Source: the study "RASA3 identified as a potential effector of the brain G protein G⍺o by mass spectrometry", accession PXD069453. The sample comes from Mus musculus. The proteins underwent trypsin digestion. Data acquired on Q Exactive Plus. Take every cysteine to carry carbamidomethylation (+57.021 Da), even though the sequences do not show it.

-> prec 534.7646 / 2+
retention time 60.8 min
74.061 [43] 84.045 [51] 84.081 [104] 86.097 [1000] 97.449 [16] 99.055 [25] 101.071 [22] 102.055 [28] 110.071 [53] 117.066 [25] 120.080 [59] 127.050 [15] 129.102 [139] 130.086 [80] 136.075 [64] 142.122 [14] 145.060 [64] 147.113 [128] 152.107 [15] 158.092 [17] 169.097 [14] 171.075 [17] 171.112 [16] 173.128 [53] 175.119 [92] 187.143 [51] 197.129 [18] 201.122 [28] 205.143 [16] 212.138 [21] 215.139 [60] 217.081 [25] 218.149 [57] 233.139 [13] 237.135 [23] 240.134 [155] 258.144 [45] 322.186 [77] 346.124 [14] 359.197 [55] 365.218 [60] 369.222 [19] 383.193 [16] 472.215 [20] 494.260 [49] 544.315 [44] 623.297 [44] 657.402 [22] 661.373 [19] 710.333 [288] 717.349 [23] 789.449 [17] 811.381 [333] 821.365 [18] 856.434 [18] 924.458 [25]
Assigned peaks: imm(L/I) = 86.10, y7 = 811.38, y6 = 710.33, b3-H2O = 240.13, y1-H2O = 129.10, y1 = 147.11, imm(K-NH3) = 84.08, y1-NH3 = 130.09, b2 = 145.06, y3 = 365.22, LT internal = 215.14, imm(F) = 120.08, y2 = 218.15, LT-CO internal = 187.14, imm(E-H2O) = 84.05, y4 = 494.26, b3 = 258.14, y5 = 623.30, imm(T) = 74.06, y2-NH3 = 201.12, imm(E) = 102.06, y8 = 924.46, a2 = 117.07, SE internal = 217.08, LT-H2O internal = 197.13, b2-H2O = 127.05, SEE internal = 346.12
Interpretation: GSLTSEEFAK
P(correct): 99%
Modifications: none; Formula: C46H73N11O18; Precursor error: +1.1 ppm; Explained intensity: 78%; Cleavages seen: 8 of 9; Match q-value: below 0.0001